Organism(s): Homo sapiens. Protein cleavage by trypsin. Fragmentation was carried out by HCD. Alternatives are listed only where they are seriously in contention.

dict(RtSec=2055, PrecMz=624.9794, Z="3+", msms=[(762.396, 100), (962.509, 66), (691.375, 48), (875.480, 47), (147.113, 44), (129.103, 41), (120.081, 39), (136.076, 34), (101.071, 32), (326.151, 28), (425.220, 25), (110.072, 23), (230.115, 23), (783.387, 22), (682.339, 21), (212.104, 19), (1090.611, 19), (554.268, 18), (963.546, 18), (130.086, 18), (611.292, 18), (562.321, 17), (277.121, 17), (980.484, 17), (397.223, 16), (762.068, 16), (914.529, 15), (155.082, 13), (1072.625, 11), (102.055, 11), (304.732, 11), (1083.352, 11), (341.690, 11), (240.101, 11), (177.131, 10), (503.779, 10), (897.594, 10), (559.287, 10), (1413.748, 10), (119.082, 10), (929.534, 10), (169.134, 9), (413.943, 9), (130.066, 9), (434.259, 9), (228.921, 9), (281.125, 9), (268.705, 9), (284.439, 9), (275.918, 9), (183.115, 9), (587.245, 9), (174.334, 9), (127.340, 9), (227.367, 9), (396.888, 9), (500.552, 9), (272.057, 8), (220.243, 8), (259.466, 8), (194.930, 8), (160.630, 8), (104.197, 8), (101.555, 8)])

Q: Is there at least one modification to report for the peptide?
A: No, none to report.

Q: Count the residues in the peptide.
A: The peptide has 18 residues.

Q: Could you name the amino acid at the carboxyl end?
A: K, that is, lysine.

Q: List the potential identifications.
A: PGGNVEGATQSLAEQMRK, probability 0.99

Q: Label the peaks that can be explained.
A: 101.071 Imm-Q; 102.055 Imm-E; 129.103 y1-H2O; 130.086 y1-NH3; 147.113 y1; 155.082 b2; 212.104 b3; 230.115 internal GAT; 326.151 b4; 397.223 a5; 425.220 b5; 434.259 y3; 562.321 y4; 762.396 y6; 875.480 y7; 962.509 y8

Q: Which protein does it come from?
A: Sequestosome-1 (SQSTM1, Q13501), residues 296 to 313.

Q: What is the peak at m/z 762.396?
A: The annotation at m/z 762.396 is y6, which stands for the last 6 residues (AEQMRK), charge 1+.